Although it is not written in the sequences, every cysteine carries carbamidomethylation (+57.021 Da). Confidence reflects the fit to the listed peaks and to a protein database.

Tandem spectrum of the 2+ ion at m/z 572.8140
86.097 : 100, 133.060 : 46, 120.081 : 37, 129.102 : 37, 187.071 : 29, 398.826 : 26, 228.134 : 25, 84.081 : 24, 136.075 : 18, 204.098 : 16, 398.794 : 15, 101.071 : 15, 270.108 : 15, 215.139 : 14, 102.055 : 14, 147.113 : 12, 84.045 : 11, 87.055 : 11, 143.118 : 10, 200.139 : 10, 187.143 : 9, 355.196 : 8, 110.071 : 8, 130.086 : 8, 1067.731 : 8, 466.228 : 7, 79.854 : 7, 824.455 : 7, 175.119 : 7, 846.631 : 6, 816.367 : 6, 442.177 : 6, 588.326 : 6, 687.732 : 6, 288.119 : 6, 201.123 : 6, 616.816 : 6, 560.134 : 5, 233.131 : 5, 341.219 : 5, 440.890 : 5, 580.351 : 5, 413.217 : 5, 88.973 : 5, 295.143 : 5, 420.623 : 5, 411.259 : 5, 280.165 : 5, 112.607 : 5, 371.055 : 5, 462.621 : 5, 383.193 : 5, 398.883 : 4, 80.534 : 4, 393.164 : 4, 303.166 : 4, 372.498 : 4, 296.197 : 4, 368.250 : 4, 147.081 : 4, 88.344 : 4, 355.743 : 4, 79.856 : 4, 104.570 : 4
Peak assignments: 84.045 = immonium E-H2O, 86.097 = immonium L/I, 87.055 = immonium N, 101.071 = immonium Q, 102.055 = immonium E, 133.060 = y1, 187.071 = b2, 204.098 = y2, 270.108 = b3-H2O, 288.119 = b3, 303.166 = y3, 341.219 = internal-LVQ, 383.193 = b4-H2O, 413.217 = y4-H2O, 824.455 = b8-H2O
Hits:
- GETITLVQVAN, good, 95%
Calculated monoisotopic mass: 1143.6136 Da
Precursor mass error: -0.1 ppm
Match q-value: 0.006
Source protein: Small nuclear ribonucleoprotein E (A0A3Q0KUZ7)
Residues: 79-89
Protein's organism: Schistosoma mansoni
Observed mass: 1143.613 Da
Residues the ladder does not order: G1-E2, I4-Q8

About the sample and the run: The biological material was derived from Schistosoma mansoni. Sample conditions: material: esophageal fragment of adult worm; time: adult, 45 days after mouse infection. The protease here was trypsin. These spectra were measured on Q Exactive HF.